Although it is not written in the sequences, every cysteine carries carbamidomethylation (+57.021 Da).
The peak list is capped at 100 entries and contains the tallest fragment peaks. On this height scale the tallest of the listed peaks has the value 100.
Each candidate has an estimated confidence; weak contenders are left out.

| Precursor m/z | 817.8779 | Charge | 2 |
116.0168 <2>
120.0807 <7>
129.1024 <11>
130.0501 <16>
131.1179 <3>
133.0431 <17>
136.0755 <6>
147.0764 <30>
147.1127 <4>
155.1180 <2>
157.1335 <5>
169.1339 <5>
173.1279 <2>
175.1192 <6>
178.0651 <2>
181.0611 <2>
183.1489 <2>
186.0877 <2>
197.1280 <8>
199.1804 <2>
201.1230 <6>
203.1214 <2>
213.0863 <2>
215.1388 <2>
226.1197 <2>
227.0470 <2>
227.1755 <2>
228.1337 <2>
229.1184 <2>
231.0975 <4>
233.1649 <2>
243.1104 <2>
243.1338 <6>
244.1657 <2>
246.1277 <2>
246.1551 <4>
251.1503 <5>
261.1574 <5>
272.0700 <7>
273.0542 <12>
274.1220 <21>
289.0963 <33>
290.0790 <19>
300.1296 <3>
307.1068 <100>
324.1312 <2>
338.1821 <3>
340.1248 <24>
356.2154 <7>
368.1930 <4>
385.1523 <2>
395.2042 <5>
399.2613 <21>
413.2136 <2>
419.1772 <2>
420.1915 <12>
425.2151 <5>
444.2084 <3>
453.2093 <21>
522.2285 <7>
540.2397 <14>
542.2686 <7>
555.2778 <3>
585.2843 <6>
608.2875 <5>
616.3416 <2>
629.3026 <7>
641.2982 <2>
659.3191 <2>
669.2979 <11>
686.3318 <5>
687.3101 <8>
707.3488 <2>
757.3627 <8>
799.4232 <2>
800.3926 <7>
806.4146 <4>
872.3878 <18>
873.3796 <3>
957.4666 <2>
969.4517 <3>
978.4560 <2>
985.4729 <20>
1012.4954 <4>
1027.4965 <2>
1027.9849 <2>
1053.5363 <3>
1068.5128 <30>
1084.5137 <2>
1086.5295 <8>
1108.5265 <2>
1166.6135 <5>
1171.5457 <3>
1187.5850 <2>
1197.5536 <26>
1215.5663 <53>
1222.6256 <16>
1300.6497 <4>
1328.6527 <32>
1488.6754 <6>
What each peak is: 120.0807: immonium F; 130.0501: y1-NH3; 133.0431: immonium C(cam); 147.0764: y1; 173.1279: a2; 197.1280: internal-LT-H2O; 201.1230: b2; 213.0863: internal-TE-H2O; 215.1388: internal-LT; 229.1184: internal-DL; 231.0975: internal-TE; 243.1338: internal-EI; 246.1277: internal-IC-CO; 274.1220: internal-IC; 289.0963: y2-H2O; 290.0790: y2-NH3; 307.1068: y2; 338.1821: b3; 395.2042: b4; 420.1915: y3; 542.2686: b5; 608.2875: b12++; 629.3026: b6; 686.3318: b7; 757.3627: b8; 872.3878: b9; 985.4729: b10; 1068.5128: b11-H2O; 1086.5295: b11; 1197.5536: b12-H2O; 1215.5663: b12; 1300.6497: a13; 1328.6527: b13; 1488.6754: b14
Candidate sequences:
1. VTHGFSGADLTEICQ (99%)
Modifications: only the fixed ones; Explained intensity: 62%; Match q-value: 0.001; Protein match: vesicle-fusing ATPase (NEMVEDRAFT_v1g190325, A7SJ61); Protein positions: 673-687; Protein's organism: Nematostella vectensis; Neutral mass: 1633.741 Da; Peptide ends: one end was not made by the enzyme; Residues the ladder does not order: V1-T2

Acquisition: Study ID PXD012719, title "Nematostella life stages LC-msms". The sample derives from Nematostella vectensis. The digestion used trypsin. Recorded on Q Exactive. Where isotope peaks gave a fragment's charge, it was converted to its singly charged m/z.